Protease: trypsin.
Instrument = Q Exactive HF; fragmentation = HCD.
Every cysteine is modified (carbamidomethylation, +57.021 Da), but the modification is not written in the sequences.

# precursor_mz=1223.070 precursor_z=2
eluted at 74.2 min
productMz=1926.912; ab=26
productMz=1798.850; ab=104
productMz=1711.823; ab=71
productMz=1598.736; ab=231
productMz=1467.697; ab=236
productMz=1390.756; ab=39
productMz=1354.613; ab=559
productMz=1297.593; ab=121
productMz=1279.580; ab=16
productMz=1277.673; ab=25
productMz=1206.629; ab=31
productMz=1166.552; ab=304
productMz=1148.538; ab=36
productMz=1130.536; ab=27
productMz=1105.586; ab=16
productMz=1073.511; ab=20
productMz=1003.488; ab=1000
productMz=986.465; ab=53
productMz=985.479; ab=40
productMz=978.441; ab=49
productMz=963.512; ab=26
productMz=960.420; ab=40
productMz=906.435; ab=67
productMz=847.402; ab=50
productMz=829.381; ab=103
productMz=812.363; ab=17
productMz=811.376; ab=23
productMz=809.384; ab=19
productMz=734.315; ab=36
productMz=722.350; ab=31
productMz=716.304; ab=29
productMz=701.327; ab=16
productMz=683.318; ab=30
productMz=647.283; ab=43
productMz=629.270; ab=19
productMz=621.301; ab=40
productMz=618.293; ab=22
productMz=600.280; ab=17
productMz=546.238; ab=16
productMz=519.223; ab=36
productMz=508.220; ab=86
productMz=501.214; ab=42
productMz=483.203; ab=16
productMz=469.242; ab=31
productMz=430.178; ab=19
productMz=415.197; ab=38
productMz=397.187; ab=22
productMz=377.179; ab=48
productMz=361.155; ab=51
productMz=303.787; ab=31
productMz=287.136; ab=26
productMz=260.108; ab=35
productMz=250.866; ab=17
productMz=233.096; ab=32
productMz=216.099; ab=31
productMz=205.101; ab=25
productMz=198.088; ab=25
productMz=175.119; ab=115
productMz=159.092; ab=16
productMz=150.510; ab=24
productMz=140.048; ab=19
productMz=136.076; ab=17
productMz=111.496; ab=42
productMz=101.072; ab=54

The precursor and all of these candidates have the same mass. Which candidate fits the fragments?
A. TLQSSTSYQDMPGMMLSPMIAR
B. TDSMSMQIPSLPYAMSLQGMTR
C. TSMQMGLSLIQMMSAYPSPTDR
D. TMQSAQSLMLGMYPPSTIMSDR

Option D. The matched b and y ions number 1 for A, 1 for B, 2 for C and 25 for D.

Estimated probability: 99%
Annotation:
mz,ion
101.072,imm(Q)
136.076,imm(Y)
175.119,y1
198.088,int. QS-H2O
205.101,a2
216.099,int. QS
233.096,b2
260.108,int. MQ
287.136,int. QSA
361.155,b3
377.179,y3
415.197,int. QSAQ
430.178,b4-H2O
501.214,b5-H2O
508.220,y4
519.223,b5
621.301,y5
629.270,b6-H2O
647.283,b6
716.304,b7-H2O
722.350,y6
734.315,b7
809.384,y7
829.381,b8-H2O
847.402,b8
906.435,y8
960.420,b9-H2O
978.441,b9
985.479,y9-H2O
986.465,y9-NH3
1003.488,y9
1073.511,b10-H2O
1130.536,b11-H2O
1148.538,b11
1166.552,y10
1279.580,b12
1297.593,y11
1354.613,y12
1467.697,y13
1598.736,y14
1711.823,y15
1798.850,y16
1926.912,y17